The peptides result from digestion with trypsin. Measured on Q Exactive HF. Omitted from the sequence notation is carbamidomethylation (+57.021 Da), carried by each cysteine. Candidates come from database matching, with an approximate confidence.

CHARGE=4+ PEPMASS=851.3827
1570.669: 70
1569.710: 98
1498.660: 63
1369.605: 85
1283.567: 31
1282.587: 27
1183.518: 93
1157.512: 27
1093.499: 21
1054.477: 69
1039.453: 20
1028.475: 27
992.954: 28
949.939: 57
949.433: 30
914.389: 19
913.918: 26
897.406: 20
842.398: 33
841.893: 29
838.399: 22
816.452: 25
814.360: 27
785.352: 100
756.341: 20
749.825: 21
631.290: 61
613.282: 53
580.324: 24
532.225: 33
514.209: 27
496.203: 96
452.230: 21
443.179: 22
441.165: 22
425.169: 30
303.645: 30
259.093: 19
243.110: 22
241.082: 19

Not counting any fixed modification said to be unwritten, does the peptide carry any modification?
No, nothing to report.

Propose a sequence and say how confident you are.
ETETAVNQSEEEASSQIAESVESEEEKYNR, probability 99%

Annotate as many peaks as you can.
241.08 [internal EE-H2O], 243.11 [internal NQ], 259.09 [internal EE], 443.18 [b4-H2O], 452.23 [y3], 514.21 [b5-H2O], 532.23 [b5], 580.32 [y4], 613.28 [b6-H2O], 631.29 [b6], 749.83 [y12²⁺], 785.35 [y13²⁺], 838.40 [y6], 841.89 [y14²⁺], 842.40 [y14²⁺ M+1], 897.41 [y15-NH3²⁺], 949.43 [y16²⁺], 949.94 [y16²⁺ M+1], 992.95 [y17²⁺], 1028.48 [y18²⁺], 1054.48 [y8], 1157.51 [y20²⁺], 1183.52 [y9], 1282.59 [y10], 1369.61 [y11], 1498.66 [y12], 1569.71 [y13]

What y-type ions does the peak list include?
y3, y4, y6, y8, y9, y10, y11, y12, y13, y14, y16, y17, y18 and y20.

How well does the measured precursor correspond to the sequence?
Using the theoretical m/z of 851.3789, one obtains an error of +4.4 ppm.

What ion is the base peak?
The peak at m/z 785.352 is y13²⁺: the last 13 residues (AESVESEEEKYNR), charge 2+.

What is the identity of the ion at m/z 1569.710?
The signal at m/z 1569.710 corresponds to y13, namely the last 13 residues (AESVESEEEKYNR), charge 1+.